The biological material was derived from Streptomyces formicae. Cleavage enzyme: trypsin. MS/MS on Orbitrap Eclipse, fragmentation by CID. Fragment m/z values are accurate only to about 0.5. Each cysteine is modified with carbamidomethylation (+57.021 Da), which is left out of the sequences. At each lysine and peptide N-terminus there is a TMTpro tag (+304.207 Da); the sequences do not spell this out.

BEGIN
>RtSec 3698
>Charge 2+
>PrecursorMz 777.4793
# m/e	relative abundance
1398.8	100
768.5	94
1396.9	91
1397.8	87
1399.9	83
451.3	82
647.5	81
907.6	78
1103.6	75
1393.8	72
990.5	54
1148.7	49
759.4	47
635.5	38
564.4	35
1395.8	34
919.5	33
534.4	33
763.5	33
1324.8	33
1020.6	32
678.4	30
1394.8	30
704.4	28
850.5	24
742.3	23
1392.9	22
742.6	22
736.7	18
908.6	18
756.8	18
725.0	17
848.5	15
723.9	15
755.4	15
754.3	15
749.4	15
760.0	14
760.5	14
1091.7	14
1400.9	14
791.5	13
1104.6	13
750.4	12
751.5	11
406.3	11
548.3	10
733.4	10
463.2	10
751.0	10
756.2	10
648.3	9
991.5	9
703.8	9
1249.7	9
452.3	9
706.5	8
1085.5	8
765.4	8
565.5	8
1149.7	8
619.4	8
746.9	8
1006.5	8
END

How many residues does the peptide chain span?
11 residues long.

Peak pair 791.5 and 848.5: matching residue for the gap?
With a residue mass of 57.0, glycine (G) matches the gap of 57.0.

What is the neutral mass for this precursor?
Take the m/z, subtract 1.00728, multiply what remains by 2, and you get 1552.944 Da.

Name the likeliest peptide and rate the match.
- TGALGSGAALK	0.99

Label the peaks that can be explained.
y1 451.3 | y2 564.4 | y3 635.5 | y4 706.5 | y5 763.5 | y6 850.5 | y7 907.6 | y8 1020.6 | y9 1091.7 | y10 1148.7 | b1 406.3 | b2 463.2 | b3 534.4 | b4 647.5 | b5 704.4 | b6 791.5 | b7 848.5 | b8 919.5 | b9 990.5 | b10 1103.6 | a4 619.4 | prec-H2O^2 768.5 | y1+i 452.3 | y2+i 565.5 | b4+i 648.3 | y7+i 908.6 | b9+i 991.5 | b10+i 1104.6 | y10+i 1149.7

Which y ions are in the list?
y1, y2, y3, y4, y5, y6, y7, y8, y9 and y10.

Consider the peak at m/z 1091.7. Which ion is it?
m/z 1091.7 is labelled y9, which refers to the last 9 residues (ALGSGAALK), charge 1+.

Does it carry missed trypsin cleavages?
Zero missed sites.